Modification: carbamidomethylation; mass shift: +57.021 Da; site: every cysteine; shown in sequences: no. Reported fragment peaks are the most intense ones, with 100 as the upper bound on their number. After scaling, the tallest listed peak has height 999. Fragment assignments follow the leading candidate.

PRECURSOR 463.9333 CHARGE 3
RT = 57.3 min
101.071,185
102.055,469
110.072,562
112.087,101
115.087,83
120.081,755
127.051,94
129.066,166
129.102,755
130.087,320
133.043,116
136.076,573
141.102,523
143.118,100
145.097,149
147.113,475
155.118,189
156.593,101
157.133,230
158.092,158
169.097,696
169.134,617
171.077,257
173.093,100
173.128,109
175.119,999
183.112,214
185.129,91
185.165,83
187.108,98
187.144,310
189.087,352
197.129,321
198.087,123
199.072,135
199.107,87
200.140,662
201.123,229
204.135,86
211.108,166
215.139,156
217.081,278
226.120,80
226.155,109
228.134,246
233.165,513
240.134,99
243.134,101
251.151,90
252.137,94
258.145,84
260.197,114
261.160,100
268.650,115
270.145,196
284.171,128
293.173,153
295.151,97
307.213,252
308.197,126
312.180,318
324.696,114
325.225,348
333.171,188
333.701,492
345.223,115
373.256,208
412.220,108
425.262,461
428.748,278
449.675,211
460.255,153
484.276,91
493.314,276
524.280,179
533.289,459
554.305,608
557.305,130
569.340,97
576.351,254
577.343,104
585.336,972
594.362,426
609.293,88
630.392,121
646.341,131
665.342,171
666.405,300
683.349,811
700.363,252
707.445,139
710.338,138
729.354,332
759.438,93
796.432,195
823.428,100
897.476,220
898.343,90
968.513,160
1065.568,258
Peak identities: 175.119 y1+ +R | 312.180 y2+ +H | 156.593 y2++ | 425.262 y3+ +L | 554.305 y4+ +E | 683.349 y5+ +E | 796.432 y6+ +L | 897.476 y7+ +T | 968.513 y8+ +A | 1065.568 y9+ +P | 533.289 y9++ | 226.155 b2+ +KP | 325.225 b3+ +V | 493.314 b5+ +PA | 594.362 b6+ +T | 707.445 b7+ +L | 158.092 y1-NH3+ | 295.151 y2-NH3+ | 268.650 y4-H2O++ | 665.342 y5-H2O+ | 333.171 y5-H2O++ | 524.280 y9-H2O++ | 307.213 b3-H2O+ | 308.197 b3-NH3+ | 576.351 b6-H2O+ | 345.223 b7-H2O++ | 270.145 int PAT | 102.055 imm. E | 110.072 imm. H | 112.087 imm. R-NH3
Top candidate: KPVPATLEELHR (0.99)
Precursor error: +0.3 ppm
Share of listed intensity explained: 35%
Protein: Sidoreflexin (sfxn-2, Q09972)
Observed mass: 1388.778 Da
Stretches of unproven order: K1-P2

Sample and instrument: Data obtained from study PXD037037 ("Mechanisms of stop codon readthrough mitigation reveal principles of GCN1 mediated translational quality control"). Species in the dataset: Caenorhabditis elegans and Homo sapiens. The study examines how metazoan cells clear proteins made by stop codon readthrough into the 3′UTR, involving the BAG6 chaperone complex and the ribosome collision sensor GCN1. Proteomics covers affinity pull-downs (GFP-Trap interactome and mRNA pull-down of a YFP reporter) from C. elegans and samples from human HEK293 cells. Proteolytic enzyme: trypsin. These are HCD spectra acquired on Q Exactive HF.